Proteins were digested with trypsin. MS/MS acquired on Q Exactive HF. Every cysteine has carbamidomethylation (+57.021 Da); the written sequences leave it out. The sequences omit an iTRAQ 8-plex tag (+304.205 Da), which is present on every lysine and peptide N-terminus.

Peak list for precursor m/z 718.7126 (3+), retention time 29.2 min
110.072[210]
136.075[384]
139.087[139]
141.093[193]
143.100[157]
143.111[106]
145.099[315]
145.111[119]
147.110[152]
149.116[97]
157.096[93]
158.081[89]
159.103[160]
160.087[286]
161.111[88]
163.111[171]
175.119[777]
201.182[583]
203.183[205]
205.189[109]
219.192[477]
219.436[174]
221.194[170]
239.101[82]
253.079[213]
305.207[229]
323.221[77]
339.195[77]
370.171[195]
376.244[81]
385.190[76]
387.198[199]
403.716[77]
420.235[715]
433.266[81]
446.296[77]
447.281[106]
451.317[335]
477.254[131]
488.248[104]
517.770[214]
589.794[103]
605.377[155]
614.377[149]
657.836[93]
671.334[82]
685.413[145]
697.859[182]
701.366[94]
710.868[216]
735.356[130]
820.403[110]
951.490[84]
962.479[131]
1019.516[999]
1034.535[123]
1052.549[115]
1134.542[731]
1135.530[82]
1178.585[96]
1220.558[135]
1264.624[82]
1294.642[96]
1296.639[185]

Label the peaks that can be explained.
y1 +K	451.317
y2 +Y	614.377
y3 +A	685.413
b3 2+ +TRD	339.195
b4 2+ +E	403.716
b6 +ID	1034.535
b6 2+	517.770
b8 +SG	1178.585
b8 2+	589.794
b9 2+ +Y	671.334
b10 2+ +Q	735.356
immonium Y	136.075

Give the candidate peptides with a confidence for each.
TRDEIDSGYQAYK (firm)